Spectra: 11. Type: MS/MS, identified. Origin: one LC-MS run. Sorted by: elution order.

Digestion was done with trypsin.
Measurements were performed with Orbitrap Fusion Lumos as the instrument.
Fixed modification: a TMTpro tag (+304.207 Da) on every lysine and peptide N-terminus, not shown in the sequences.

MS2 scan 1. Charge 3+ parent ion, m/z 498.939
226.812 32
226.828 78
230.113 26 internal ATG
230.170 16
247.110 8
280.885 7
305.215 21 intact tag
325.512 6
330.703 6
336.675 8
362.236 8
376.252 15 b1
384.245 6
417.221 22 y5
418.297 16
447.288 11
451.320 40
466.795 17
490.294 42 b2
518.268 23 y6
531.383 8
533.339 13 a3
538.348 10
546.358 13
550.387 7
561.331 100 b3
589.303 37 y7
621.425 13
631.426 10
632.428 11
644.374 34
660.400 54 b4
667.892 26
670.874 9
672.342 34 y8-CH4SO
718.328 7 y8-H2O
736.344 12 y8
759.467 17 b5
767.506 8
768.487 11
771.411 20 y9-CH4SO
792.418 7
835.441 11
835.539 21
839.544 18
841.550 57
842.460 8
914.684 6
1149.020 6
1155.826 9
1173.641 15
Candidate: ANAVVM[Oxidation]ATGGAGR
ID confidence: 99%
Cleavages seen: 8 of 12
Order not fixed by the main ion series: G9-R13

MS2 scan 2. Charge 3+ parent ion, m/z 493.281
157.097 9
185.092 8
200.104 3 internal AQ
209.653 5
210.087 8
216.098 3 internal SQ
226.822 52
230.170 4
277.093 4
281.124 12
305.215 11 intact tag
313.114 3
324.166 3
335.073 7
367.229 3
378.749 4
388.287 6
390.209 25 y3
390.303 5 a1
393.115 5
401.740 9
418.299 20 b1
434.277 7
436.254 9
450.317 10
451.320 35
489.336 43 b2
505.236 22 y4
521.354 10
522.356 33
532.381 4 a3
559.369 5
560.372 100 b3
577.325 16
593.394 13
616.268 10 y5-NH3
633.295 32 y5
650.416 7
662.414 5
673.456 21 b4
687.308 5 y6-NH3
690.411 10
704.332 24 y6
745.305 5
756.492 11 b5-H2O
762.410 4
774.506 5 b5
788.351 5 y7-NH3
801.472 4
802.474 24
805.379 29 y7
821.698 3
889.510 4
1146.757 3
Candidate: LAAITAQDSQR
ID confidence: 99%
Cleavages seen: 8 of 10
Order not fixed by the main ion series: S9-R11

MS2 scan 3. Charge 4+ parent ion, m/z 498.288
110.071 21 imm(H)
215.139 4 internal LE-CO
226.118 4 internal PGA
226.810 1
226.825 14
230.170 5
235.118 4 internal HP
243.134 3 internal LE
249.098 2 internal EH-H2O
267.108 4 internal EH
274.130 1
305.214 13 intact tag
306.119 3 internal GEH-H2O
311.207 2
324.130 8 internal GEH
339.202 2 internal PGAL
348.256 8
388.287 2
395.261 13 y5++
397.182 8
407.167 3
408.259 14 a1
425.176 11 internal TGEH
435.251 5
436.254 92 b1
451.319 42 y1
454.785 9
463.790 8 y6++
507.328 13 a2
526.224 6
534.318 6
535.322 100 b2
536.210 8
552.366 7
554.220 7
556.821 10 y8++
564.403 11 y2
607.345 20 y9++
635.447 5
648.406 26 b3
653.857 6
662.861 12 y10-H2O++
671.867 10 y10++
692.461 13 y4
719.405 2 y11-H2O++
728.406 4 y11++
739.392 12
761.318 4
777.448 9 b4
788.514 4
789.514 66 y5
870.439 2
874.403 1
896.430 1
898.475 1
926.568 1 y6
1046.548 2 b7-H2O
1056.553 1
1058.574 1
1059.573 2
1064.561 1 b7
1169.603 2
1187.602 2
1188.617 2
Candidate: MVLETGEHPGALK
ID confidence: 99%
Cleavages seen: 10 of 12
Order not fixed by the main ion series: G6-E7, G10-A11

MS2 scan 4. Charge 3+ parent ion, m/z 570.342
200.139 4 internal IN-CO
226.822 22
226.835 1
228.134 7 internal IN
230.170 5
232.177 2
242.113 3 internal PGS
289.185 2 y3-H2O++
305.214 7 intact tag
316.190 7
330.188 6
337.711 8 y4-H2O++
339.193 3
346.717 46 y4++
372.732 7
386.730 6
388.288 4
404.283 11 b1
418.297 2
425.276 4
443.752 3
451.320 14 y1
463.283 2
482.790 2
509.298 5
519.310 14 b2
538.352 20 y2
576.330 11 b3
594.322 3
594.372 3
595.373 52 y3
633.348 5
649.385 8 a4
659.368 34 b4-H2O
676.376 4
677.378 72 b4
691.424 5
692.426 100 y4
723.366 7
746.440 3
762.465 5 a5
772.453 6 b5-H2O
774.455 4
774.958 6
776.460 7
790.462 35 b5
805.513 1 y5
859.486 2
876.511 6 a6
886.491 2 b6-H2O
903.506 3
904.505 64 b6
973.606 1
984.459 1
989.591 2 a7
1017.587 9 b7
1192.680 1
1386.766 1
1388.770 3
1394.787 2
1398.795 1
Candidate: VDGTINLPGSK
ID confidence: 99%
Cleavages seen: 10 of 10
Order not fixed by the main ion series: none

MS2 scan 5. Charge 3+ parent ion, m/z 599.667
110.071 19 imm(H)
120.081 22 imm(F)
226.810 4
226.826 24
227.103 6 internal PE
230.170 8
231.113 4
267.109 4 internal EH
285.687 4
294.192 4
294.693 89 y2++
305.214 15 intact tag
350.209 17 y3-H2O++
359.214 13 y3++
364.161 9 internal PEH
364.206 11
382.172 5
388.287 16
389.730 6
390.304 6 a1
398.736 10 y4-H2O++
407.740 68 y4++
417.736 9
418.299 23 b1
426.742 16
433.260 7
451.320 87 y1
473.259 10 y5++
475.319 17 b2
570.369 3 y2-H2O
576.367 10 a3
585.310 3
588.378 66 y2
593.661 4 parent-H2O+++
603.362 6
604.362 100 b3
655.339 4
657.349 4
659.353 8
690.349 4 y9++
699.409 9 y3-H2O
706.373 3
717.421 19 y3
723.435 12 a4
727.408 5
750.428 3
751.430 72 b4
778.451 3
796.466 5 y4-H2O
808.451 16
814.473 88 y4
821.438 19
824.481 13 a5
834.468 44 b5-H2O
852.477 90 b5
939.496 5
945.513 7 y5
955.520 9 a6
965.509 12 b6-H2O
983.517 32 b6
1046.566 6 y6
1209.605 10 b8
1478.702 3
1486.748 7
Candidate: LGEFTMPEHK
ID confidence: 99%
Cleavages seen: 9 of 9
Order not fixed by the main ion series: none

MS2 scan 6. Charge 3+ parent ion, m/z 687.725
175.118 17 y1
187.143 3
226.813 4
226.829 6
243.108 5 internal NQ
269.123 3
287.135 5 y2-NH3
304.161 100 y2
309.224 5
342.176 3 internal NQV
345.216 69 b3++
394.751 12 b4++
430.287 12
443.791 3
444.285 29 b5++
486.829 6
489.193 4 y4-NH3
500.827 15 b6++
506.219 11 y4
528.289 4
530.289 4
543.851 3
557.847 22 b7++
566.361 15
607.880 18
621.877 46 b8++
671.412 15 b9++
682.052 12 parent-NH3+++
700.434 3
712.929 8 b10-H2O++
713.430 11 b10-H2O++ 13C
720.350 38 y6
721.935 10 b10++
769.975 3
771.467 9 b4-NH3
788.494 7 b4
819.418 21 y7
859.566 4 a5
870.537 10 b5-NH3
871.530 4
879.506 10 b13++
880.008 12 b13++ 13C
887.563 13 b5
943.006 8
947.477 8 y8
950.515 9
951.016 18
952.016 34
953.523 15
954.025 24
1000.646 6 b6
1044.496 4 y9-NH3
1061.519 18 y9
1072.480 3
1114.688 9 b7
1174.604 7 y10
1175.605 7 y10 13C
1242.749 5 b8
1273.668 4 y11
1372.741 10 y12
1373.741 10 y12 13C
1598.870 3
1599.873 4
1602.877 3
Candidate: RIDVVINQVTISDER
ID confidence: 99%
Cleavages seen: 11 of 14
Order not fixed by the main ion series: R1-D3, S12-D13

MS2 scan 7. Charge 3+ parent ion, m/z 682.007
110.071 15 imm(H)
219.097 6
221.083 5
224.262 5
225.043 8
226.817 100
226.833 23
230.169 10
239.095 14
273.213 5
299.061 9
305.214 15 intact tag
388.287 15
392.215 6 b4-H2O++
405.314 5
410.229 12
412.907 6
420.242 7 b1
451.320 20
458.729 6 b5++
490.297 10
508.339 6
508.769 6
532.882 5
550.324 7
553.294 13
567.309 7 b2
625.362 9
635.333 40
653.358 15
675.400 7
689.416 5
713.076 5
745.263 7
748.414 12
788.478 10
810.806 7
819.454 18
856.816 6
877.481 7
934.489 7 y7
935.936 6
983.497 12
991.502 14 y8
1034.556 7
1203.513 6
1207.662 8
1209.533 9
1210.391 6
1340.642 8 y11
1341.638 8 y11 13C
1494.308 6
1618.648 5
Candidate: DFHPDHGWESLLMR
ID confidence: 90%
Cleavages seen: 6 of 13
Order not fixed by the main ion series: P4-D5, W8-R14

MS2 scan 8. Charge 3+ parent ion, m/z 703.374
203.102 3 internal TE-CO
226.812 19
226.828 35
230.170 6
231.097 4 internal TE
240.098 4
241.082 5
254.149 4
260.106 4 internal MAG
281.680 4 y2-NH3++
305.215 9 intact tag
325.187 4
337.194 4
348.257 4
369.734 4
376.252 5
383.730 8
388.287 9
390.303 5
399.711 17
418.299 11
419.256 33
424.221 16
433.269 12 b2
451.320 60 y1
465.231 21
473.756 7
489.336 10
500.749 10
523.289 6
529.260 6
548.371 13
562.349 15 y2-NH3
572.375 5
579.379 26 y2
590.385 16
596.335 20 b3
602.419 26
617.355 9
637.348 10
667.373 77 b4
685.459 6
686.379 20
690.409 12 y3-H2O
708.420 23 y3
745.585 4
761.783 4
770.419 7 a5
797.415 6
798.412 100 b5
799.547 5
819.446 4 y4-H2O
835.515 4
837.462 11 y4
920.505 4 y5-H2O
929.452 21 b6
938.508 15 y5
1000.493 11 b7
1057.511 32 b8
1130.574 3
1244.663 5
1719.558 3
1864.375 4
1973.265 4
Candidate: GAYAMMAGLTEEQK
ID confidence: 99%
Cleavages seen: 12 of 13
Order not fixed by the main ion series: G1-A2

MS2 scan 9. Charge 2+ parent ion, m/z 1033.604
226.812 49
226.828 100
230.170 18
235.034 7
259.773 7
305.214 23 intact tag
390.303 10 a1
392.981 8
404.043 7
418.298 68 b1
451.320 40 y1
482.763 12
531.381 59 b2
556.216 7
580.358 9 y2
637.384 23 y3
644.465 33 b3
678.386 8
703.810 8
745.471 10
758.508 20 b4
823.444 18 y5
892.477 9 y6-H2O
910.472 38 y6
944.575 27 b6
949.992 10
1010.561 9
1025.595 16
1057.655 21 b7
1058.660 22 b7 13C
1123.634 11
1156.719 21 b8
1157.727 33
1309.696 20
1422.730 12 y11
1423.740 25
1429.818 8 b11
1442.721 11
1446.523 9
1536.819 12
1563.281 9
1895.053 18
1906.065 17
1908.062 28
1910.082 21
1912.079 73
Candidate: LLINGELVSGEGEK
ID confidence: 99%
Cleavages seen: 11 of 13
Order not fixed by the main ion series: G5-E6, G10-E11

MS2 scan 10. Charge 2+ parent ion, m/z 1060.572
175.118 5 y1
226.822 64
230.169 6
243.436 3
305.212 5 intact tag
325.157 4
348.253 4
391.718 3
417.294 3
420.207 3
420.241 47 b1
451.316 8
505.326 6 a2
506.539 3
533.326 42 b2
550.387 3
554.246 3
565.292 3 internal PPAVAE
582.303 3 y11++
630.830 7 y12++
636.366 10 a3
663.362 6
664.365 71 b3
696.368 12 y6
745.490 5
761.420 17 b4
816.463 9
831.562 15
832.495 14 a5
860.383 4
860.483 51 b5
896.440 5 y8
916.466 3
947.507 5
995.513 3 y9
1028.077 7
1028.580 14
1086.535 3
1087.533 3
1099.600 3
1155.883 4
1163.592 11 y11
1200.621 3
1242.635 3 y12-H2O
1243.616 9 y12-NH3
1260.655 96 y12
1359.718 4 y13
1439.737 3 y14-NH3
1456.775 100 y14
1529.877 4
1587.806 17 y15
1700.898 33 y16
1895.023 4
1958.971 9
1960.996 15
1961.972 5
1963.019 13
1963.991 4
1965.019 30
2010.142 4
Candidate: DLMPVPPAVAEYSTGLR
ID confidence: 99%
Cleavages seen: 10 of 16
Order not fixed by the main ion series: P7-A8, A10-E11, Y12-L16

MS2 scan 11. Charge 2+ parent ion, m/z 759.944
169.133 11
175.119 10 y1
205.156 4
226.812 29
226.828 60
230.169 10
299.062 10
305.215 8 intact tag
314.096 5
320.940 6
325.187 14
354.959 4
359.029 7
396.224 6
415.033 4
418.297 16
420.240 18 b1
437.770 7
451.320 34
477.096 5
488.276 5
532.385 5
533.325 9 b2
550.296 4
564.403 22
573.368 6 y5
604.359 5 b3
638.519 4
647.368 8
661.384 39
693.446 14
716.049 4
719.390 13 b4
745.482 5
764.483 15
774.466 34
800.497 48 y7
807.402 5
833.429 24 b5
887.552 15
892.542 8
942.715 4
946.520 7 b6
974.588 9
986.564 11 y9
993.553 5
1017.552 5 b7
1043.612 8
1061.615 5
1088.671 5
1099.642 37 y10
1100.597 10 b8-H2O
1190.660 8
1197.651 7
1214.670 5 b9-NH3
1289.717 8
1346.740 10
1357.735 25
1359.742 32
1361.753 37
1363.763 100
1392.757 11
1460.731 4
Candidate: DIADNIATILR
ID confidence: 99%
Cleavages seen: 8 of 10
Order not fixed by the main ion series: T8-L10